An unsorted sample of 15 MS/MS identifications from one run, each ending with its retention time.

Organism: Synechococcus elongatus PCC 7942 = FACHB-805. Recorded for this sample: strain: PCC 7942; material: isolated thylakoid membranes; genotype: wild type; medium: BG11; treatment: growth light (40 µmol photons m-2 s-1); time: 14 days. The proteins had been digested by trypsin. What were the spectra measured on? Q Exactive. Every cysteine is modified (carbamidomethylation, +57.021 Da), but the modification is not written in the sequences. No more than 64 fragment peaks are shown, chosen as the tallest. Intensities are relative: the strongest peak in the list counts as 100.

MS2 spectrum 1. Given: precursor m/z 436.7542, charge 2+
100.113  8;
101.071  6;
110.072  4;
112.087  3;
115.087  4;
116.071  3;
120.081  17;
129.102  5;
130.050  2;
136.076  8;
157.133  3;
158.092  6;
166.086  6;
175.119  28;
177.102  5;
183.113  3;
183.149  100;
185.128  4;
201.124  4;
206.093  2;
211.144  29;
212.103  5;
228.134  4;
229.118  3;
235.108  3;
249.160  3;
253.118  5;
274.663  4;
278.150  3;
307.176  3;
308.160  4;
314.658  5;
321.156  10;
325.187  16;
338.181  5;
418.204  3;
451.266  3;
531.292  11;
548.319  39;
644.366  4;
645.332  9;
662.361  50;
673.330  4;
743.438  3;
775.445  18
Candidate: PINPLYR (prob. 99%)
Annotation: y1 +R at 175.119; y2 +Y at 338.181; y3 +L at 451.266; y4 +P at 548.319; y4++ at 274.663; y5 +N at 662.361; y6 +I at 775.445; b2 +PI at 211.144; b3 +N at 325.187; y1-NH3 at 158.092; y2-NH3 at 321.156; y4-NH3 at 531.292; y5-NH3 at 645.332; b3-H2O at 307.176; b3-NH3 at 308.160; a2 at 183.149; internal-NP at 212.103; internal-IN at 228.134; imm. R-NH3 at 112.087; imm. Y at 136.076
RT: 38.6 min

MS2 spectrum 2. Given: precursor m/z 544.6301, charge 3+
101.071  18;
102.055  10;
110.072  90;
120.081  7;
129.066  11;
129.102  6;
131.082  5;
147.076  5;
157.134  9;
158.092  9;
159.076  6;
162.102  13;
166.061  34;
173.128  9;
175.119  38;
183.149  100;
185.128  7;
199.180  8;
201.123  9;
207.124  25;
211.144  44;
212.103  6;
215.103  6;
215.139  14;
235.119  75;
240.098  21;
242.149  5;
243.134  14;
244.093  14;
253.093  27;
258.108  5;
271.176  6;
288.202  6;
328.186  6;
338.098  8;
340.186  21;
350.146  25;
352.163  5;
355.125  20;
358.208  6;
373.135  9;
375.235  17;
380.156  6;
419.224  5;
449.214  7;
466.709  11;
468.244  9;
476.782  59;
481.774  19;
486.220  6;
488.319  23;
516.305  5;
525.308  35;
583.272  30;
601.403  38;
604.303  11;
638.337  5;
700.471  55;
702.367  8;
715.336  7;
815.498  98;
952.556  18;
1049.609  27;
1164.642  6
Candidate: PLEQDPHDVLLSLR (prob. 99%)
Annotation: y1 +R at 175.119; y2 +L at 288.202; y3 +S at 375.235; y4 +L at 488.319; y5 +L at 601.403; y6 +V at 700.471; y7 +D at 815.498; y8 +H at 952.556; y8++ at 476.782; y9 +P at 1049.609; y9++ at 525.308; y10 +D at 1164.642; b2 +PL at 211.144; b3 +E at 340.186; b4 +Q at 468.244; b5 +D at 583.272; b8++ +PHD at 466.709; y1-NH3 at 158.092; y2-NH3 at 271.176; y3-NH3 at 358.208; y9-H2O++ at 516.305; y11-NH3++ at 638.337; y12-H2O++ at 702.367; a2 at 183.149; internal-LS-CO at 173.128; internal-LS at 201.123; internal-PH-CO at 207.124; internal-DV at 215.103; internal-LE-CO at 215.139; internal-PH at 235.119; internal-EQ-H2O at 240.098; internal-LE at 243.134; internal-QD at 244.093; internal-HD at 253.093; internal-EQ at 258.108; internal-DVL at 328.186; internal-DPH at 350.146; internal-HDV at 352.163; internal-EQD-H2O at 355.125; internal-EQD at 373.135; internal-PHDV at 449.214; internal-LEQD at 486.220; imm. Q at 101.071; imm. E at 102.055; imm. H at 110.072
RT: 53.0 min

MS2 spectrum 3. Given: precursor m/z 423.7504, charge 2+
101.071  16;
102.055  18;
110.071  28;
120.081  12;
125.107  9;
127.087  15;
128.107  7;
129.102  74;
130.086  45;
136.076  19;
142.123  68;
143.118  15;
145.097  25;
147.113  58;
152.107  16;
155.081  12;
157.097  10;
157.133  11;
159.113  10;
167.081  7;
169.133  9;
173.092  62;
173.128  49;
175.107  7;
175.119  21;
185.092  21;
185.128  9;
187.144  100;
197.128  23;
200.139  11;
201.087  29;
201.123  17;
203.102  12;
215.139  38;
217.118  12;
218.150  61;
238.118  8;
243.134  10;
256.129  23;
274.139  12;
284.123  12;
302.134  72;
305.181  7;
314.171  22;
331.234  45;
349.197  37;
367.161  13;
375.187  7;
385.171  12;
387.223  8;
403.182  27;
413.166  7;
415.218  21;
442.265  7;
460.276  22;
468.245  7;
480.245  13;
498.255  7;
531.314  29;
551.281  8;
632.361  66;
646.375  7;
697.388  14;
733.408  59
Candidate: ITTAELAK (prob. 99%)
Annotation: y1 +K at 147.113; y2 +A at 218.150; y3 +L at 331.234; y4 +E at 460.276; y5 +A at 531.314; y6 +T at 632.361; y7 +T at 733.408; b2 +IT at 215.139; b4 +TA at 387.223; y1-H2O at 129.102; y1-NH3 at 130.086; y2-H2O at 200.139; y2-NH3 at 201.123; y4-H2O at 442.265; b2-H2O at 197.128; b5-H2O at 498.255; a2 at 187.144; internal-TTA-H2O at 256.129; internal-TTA at 274.139; internal-TAE-H2O at 284.123; internal-TAE at 302.134; internal-AEL at 314.171; internal-TTAE at 403.182; internal-TAEL at 415.218; imm. E at 102.055
RT: 26.8 min

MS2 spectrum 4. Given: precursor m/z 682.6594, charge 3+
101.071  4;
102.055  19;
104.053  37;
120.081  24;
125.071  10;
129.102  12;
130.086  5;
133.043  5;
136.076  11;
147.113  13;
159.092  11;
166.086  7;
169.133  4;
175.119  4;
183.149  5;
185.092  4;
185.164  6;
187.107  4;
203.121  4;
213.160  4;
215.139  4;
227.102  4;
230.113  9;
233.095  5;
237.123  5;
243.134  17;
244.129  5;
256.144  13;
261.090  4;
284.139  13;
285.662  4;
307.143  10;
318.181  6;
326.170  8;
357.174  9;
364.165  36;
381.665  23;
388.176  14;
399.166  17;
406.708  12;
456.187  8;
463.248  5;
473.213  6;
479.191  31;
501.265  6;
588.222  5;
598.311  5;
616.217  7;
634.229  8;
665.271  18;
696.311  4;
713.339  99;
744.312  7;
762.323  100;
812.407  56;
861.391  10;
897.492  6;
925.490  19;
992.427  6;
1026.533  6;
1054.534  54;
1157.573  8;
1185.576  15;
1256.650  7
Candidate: RACPLDVLEMVPWDGCK (prob. 99%)
Annotation: y1 +K at 147.113; y2 +C at 307.143; y3 +G at 364.165; y4 +D at 479.191; y5 +W at 665.271; y6 +P at 762.323; y6++ at 381.665; y7 +V at 861.391; y8 +M at 992.427; b3 +RAC at 388.176; b5 +PL at 598.311; b6 +D at 713.339; b6++ at 357.174; b7 +V at 812.407; b7++ at 406.708; b8 +L at 925.490; b8++ at 463.248; b9 +E at 1054.534; b10 +M at 1185.576; y1-H2O at 129.102; y1-NH3 at 130.086; y6-H2O at 744.312; b6-NH3 at 696.311; a8 at 897.492; a9 at 1026.533; a10 at 1157.573; internal-VL-CO at 185.164; internal-VL at 213.160; internal-LE-CO at 215.139; internal-EM-CO at 233.095; internal-LE at 243.134; internal-PW-CO at 256.144; internal-EM at 261.090; internal-PW at 284.139; internal-PLD at 326.170; internal-PWD at 399.166; internal-PWDG at 456.187; internal-PWDGC at 616.217; imm. E at 102.055; imm. M at 104.053; imm. C(cam) at 133.043; imm. W at 159.092
RT: 67.4 min

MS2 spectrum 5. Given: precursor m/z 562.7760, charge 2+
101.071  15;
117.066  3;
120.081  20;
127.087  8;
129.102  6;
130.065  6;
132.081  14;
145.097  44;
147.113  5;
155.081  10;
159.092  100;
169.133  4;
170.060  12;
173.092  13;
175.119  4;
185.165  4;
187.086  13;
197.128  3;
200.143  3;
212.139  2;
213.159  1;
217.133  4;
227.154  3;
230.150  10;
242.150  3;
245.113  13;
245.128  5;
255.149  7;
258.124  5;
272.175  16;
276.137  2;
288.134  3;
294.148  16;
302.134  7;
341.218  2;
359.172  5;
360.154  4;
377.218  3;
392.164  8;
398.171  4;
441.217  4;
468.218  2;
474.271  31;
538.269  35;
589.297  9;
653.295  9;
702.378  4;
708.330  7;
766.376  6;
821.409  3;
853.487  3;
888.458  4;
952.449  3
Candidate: TAWIDPFM[+15.9949]K (prob. 99%)
Annotation: y1 +K at 147.113; y2 +M[+15.9949] at 294.148; y3 +F at 441.217; y4 +P at 538.269; y5 +D at 653.295; y6 +I at 766.376; b2 +TA at 173.092; b3 +W at 359.172; y1-H2O at 129.102; y2-CH4SO at 230.150; y2-H2O at 276.137; y3-CH4SO at 377.218; y4-CH4SO at 474.271; y5-CH4SO at 589.297; y6-CH4SO at 702.378; y7-CH4SO at 888.458; y7-NH3++ at 468.218; b2-H2O at 155.081; a2 at 145.097; internal-PF-CO at 217.133; internal-PF at 245.128; internal-AW at 258.124; internal-DPF at 360.154; internal-PFM[+15.9949] at 392.164; imm. F at 120.081; imm. W at 159.092
RT: 55.8 min

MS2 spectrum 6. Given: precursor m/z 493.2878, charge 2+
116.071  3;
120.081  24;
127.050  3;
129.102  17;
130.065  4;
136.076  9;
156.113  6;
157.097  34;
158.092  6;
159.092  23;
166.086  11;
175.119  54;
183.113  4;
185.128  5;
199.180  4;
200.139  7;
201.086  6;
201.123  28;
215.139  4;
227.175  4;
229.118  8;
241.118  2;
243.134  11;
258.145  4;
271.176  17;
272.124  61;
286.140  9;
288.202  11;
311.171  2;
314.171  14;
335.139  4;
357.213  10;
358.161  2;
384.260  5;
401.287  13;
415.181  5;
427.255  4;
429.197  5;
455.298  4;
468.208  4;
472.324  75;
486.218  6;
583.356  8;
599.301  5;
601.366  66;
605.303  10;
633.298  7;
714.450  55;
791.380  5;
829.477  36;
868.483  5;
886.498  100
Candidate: VGDLEALIR (prob. 99%)
Annotation: y1 +R at 175.119; y2 +I at 288.202; y3 +L at 401.287; y4 +A at 472.324; y5 +E at 601.366; y6 +L at 714.450; y7 +D at 829.477; y8 +G at 886.498; b2 +VG at 157.097; b3 +D at 272.124; y1-NH3 at 158.092; y2-NH3 at 271.176; y3-NH3 at 384.260; y4-NH3 at 455.298; y5-H2O at 583.356; y8-H2O at 868.483; a2 at 129.102; internal-AL at 185.128; internal-LI-CO at 199.180; internal-EA at 201.086; internal-DL-CO at 201.123; internal-LE-CO at 215.139; internal-LI at 227.175; internal-DL at 229.118; internal-LE at 243.134; internal-GDL at 286.140; internal-LEA at 314.171; internal-DLE at 358.161; internal-GDLE at 415.181; internal-LEAL at 427.255; internal-DLEA at 429.197
RT: 52.5 min

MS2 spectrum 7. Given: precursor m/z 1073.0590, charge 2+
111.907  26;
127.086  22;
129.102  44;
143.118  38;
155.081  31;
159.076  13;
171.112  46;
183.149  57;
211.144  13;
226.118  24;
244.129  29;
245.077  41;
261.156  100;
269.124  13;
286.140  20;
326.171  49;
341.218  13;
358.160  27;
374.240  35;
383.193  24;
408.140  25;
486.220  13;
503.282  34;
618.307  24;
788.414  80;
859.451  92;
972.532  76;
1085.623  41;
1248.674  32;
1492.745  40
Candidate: VAGGTGPIDEYLLAGLDEINK (prob. 99%)
Annotation: y2 +NK at 261.156; y3 +I at 374.240; y4 +E at 503.282; y5 +D at 618.307; y7 +GL at 788.414; y8 +A at 859.451; y9 +L at 972.532; y10 +L at 1085.623; y11 +Y at 1248.674; y13 +DE at 1492.745; b2 +VA at 171.112; y1-H2O at 129.102; y2-NH3 at 244.129; a2 at 143.118; internal-GP-CO at 127.086; internal-GP at 155.081; internal-GT at 159.076; internal-PI-CO at 183.149; internal-PI at 211.144; internal-DE at 245.077; internal-GLD at 286.140; internal-PID at 326.171; internal-IDE at 358.160; internal-GPID at 383.193; internal-DEY at 408.140
RT: 74.8 min

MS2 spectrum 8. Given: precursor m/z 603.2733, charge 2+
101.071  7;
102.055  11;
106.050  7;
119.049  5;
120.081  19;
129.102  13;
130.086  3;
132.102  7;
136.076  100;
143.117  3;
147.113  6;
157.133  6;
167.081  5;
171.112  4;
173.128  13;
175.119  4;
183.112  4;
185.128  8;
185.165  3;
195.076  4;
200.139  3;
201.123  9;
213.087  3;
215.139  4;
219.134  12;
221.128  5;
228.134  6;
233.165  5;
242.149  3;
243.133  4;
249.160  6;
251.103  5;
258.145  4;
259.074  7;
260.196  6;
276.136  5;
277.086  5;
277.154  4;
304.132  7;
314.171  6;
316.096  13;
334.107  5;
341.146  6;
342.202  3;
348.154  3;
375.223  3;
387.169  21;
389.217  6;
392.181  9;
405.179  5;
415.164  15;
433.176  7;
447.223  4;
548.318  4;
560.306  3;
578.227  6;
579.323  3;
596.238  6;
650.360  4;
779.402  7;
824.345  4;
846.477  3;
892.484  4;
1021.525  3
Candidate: EM[+15.9949]GVYLDYIS (prob. 99%)
Annotation: y1 +S at 106.050; y2 +I at 219.134; b2 +EM[+15.9949] at 277.086; b3 +G at 334.107; b4 +V at 433.176; b5 +Y at 596.238; b7 +LD at 824.345; y2-H2O at 201.123; b2-CH4SO at 213.087; b2-H2O at 259.074; b3-H2O at 316.096; b4-H2O at 415.164; b5-H2O at 578.227; a1 at 102.055; a4 at 405.179; internal-YL-CO at 249.160; internal-YL at 277.154; internal-M[+15.9949]GV at 304.132; internal-YLD at 392.181; imm. Y at 136.076
RT: 62.5 min

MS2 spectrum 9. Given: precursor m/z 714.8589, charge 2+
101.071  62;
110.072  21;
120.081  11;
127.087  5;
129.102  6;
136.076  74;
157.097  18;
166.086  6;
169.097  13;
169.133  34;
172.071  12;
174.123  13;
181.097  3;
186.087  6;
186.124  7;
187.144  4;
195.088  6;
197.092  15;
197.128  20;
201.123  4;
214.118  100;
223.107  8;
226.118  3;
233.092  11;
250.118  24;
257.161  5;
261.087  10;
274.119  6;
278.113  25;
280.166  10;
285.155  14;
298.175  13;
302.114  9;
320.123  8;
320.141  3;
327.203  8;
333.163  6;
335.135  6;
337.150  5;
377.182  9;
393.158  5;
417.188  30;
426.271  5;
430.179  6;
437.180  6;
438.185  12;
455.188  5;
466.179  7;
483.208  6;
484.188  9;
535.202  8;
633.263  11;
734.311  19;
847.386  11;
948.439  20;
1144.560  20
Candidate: VGQPVTITSEHGGF (prob. 99%)
Annotation: y1 +F at 166.086; y2 +G at 223.107; y4 +HG at 417.188; y6 +SE at 633.263; y7 +T at 734.311; y8 +I at 847.386; y9 +T at 948.439; y11 +PV at 1144.560; b2 +VG at 157.097; b3 +Q at 285.155; a2 at 129.102; a3 at 257.161; internal-PVT-H2O at 280.166; internal-PVT at 298.175; internal-TSEH at 455.188; imm. Q at 101.071; imm. H at 110.072; imm. F at 120.081
RT: 42.8 min

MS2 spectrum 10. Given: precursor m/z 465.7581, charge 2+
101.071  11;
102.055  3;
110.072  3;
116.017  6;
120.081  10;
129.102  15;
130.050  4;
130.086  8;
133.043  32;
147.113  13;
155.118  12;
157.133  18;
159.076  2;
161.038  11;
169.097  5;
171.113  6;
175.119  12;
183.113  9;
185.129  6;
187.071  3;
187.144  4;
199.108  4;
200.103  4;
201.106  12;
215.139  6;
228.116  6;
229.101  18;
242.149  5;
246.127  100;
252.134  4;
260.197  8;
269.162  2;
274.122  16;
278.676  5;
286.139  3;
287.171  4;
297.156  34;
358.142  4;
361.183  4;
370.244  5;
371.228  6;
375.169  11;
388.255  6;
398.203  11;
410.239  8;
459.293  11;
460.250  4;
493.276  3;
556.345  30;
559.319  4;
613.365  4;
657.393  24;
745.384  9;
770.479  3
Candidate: CLTPAQLK (prob. 99%)
Annotation: y1 +K at 147.113; y2 +L at 260.197; y3 +Q at 388.255; y4 +A at 459.293; y5 +P at 556.345; y5++ at 278.676; y6 +T at 657.393; y7 +L at 770.479; b2 +CL at 274.122; b3 +T at 375.169; y1-H2O at 129.102; y1-NH3 at 130.086; y3-H2O at 370.244; y3-NH3 at 371.228; a1 at 133.043; a2 at 246.127; internal-PA at 169.097; internal-TP-CO at 171.113; internal-LT-CO at 187.144; internal-TP at 199.108; internal-AQ at 200.103; internal-LT at 215.139; internal-QL at 242.149; internal-PAQ at 297.156; internal-TPAQ at 398.203; internal-PAQL at 410.239; imm. Q at 101.071
RT: 32.1 min

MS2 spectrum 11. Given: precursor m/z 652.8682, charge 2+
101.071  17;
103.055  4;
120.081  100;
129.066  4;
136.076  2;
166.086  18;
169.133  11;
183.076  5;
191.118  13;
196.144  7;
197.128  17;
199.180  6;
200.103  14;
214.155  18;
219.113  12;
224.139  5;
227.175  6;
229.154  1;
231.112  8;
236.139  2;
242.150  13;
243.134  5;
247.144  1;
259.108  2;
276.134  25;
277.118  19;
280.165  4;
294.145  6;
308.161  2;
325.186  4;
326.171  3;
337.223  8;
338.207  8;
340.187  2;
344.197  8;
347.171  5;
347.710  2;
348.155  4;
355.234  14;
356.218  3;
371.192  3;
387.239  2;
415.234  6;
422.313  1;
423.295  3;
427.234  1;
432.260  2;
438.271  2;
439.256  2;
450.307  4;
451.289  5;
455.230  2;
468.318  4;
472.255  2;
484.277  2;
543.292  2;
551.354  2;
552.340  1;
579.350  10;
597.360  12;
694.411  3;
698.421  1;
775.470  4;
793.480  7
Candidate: QILIEPVFAQF (prob. 99%)
Annotation: y1 +F at 166.086; y2 +Q at 294.145; b2 +QI at 242.150; b3 +L at 355.234; b4 +I at 468.318; b5 +E at 597.360; b6 +P at 694.411; b7 +V at 793.480; y2-H2O at 276.134; y2-NH3 at 277.118; y3-H2O at 347.171; y3-NH3 at 348.155; b2-H2O at 224.139; b3-H2O at 337.223; b3-NH3 at 338.207; b4-H2O at 450.307; b4-NH3 at 451.289; b5-H2O at 579.350; b7-H2O at 775.470; a1 at 101.071; a2 at 214.155; internal-PV-CO at 169.133; internal-FA-CO at 191.118; internal-PV at 197.128; internal-IL-CO at 199.180; internal-AQ at 200.103; internal-FA at 219.113; internal-IL at 227.175; internal-IE at 243.134; internal-VF at 247.144; internal-EPV-H2O at 308.161; internal-EPV at 326.171; internal-IEP at 340.187; internal-PVF at 344.197; internal-LIE at 356.218; internal-PVFA at 415.234; internal-IEPV at 439.256; internal-PVFAQ at 543.292; imm. F at 120.081
RT: 81.9 min

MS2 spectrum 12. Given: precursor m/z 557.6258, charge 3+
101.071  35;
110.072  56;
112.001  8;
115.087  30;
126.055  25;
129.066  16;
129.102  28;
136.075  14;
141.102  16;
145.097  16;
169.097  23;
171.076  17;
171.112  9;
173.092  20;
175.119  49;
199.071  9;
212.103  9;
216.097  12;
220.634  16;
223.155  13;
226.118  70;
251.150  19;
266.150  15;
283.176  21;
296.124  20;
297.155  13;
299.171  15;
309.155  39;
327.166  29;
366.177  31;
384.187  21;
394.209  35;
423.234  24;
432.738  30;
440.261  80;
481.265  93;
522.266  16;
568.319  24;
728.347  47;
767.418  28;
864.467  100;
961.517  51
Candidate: QSPAPQTPPAQQPPAR (prob. 99%)
Annotation: y1 +R at 175.119; y4 +PPA at 440.261; y4++ at 220.634; y5 +Q at 568.319; y7 +AQ at 767.418; y8 +P at 864.467; y8++ at 432.738; y9 +P at 961.517; y9++ at 481.265; b2 +QS at 216.097; b4 +PA at 384.187; y4-NH3 at 423.234; b2-NH3 at 199.071; b3-NH3 at 296.124; b4-H2O at 366.177; a1 at 101.071; internal-PA-CO at 141.102; internal-PA at 169.097; internal-PQ at 226.118; internal-PAP at 266.150; internal-APQ at 297.155; internal-PQT-H2O at 309.155; internal-PQT at 327.166; internal-PAPQ at 394.209; internal-PPAQQ at 522.266
RT: 26.6 min

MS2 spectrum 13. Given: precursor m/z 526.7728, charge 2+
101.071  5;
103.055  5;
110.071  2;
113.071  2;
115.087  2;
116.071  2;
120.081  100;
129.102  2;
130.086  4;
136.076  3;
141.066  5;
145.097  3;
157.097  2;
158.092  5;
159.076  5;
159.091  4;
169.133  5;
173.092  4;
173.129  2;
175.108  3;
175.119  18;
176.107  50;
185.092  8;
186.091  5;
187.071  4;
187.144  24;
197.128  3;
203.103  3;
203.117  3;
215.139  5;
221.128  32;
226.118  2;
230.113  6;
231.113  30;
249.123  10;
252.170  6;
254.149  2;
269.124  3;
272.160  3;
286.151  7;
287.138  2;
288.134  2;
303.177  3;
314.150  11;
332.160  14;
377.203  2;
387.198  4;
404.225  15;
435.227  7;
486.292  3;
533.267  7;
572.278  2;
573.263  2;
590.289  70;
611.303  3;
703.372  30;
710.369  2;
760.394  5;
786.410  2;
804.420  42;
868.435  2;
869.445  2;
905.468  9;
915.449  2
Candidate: FTTLGETQR (prob. 99%)
Annotation: y1 +R at 175.119; y2 +Q at 303.177; y3 +T at 404.225; y4 +E at 533.267; y5 +G at 590.289; y6 +L at 703.372; y7 +T at 804.420; y8 +T at 905.468; b2 +FT at 249.123; y1-NH3 at 158.092; y2-NH3 at 286.151; y3-NH3 at 387.198; y5-H2O at 572.278; y5-NH3 at 573.263; y5-NH3++ at 287.138; y7-H2O at 786.410; b2-H2O at 231.113; b3-H2O at 332.160; a2 at 221.128; internal-GE-CO at 159.076; internal-TT-CO at 175.108; internal-TT-H2O at 185.092; internal-GE at 187.071; internal-TL-CO at 187.144; internal-TL-H2O at 197.128; internal-TT at 203.103; internal-TL at 215.139; internal-TQ at 230.113; internal-TLG-H2O at 254.149; internal-TLG at 272.160; imm. Q at 101.071; imm. F at 120.081
RT: 30.0 min

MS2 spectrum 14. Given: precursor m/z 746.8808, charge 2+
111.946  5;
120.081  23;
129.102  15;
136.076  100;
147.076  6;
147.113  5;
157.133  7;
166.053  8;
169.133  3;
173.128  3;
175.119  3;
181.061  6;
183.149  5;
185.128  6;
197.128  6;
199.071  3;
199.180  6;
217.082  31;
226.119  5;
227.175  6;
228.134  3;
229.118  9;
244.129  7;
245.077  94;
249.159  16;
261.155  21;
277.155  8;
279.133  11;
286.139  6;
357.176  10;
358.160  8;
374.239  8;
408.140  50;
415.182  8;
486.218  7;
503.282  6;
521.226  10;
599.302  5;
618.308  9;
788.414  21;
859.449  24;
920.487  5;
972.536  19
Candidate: DEYLLAGLDEINK (prob. 99%)
Annotation: y1 +K at 147.113; y2 +N at 261.155; y3 +I at 374.239; y4 +E at 503.282; y5 +D at 618.308; y7 +GL at 788.414; y8 +A at 859.449; y9 +L at 972.536; b2 +DE at 245.077; b3 +Y at 408.140; b4 +L at 521.226; y1-H2O at 129.102; y2-NH3 at 244.129; a2 at 217.082; internal-LA-CO at 157.133; internal-LA at 185.128; internal-LL-CO at 199.180; internal-LL at 227.175; internal-IN at 228.134; internal-LD at 229.118; internal-YL-CO at 249.159; internal-YL at 277.155; internal-GLD at 286.139; internal-EIN at 357.176; internal-LDE at 358.160; internal-GLDE at 415.182; imm. Y at 136.076
RT: 65.9 min

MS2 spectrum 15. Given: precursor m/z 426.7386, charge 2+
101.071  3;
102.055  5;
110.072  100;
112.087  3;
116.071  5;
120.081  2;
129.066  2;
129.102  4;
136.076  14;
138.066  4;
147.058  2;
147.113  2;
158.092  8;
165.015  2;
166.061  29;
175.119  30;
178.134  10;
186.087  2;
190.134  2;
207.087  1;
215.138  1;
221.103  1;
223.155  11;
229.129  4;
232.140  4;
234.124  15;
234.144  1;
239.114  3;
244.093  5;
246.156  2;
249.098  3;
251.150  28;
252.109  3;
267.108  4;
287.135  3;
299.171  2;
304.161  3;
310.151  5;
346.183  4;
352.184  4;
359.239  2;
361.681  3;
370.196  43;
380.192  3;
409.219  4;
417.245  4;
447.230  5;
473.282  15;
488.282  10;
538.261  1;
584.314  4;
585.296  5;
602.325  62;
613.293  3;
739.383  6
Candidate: IHNAIER (prob. 99%)
Annotation: y1 +R at 175.119; y2 +E at 304.161; y3 +I at 417.245; y4 +A at 488.282; y5 +N at 602.325; y6 +H at 739.383; y6++ at 370.196; b2 +IH at 251.150; y1-NH3 at 158.092; y2-NH3 at 287.135; y5-H2O at 584.314; y5-NH3 at 585.296; y6-NH3++ at 361.681; a2 at 223.155; internal-NA at 186.087; internal-HN at 252.109; internal-NAI at 299.171; imm. E at 102.055; imm. H at 110.072; imm. R-NH3 at 112.087
RT: 20.8 min